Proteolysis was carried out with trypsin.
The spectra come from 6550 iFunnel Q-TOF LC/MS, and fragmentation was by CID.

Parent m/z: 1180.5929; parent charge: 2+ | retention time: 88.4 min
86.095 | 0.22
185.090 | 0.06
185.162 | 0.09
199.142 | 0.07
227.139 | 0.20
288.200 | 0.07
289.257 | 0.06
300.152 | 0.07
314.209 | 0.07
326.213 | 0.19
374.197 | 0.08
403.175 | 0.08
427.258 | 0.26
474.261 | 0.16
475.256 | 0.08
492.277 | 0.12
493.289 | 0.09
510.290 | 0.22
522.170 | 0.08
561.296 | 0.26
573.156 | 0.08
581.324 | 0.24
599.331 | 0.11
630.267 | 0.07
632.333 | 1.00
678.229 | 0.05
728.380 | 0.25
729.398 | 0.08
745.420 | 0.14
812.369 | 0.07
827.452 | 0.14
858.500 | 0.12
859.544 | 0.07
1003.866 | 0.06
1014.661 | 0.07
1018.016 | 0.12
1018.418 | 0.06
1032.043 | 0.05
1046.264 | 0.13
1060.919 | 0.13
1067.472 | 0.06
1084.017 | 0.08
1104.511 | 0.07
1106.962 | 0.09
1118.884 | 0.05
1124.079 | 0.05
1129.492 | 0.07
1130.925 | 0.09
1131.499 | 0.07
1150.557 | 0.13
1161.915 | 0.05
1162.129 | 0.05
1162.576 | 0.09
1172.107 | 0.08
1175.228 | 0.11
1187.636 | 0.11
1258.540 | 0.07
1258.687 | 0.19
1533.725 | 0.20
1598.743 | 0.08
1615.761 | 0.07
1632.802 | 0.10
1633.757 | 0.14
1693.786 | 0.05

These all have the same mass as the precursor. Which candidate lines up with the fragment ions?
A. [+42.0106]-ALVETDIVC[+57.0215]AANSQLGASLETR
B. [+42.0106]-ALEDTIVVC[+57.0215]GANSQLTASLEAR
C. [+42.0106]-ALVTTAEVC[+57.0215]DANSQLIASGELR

C, namely [+42.0106]-ALVTTAEVC[+57.0215]DANSQLIASGELR. Number of matched b and y ions: 3 for A, 2 for B and 18 for C.

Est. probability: 99%
Matched peaks: y(2) at 288.200; y(4) at 474.261; y(5) at 561.296; y(6) at 632.333; y(7) at 745.420; y(8) at 858.500; y(11) at 1187.636; y(12) at 1258.687; y(14) at 1533.725; y(15) at 1632.802; y(21)++ at 1124.079; b(2) at 227.139; b(3) at 326.213; b(4) at 427.258; b(6) at 599.331; b(7) at 728.380; b(8) at 827.452; b(15) at 1615.761; b(5)-H2O at 510.290; b(6)-H2O at 581.324; b(15)-NH3 at 1598.743; a(2) at 199.142; int(AEV) at 300.152; int(LVT) at 314.209; imm L/I at 86.095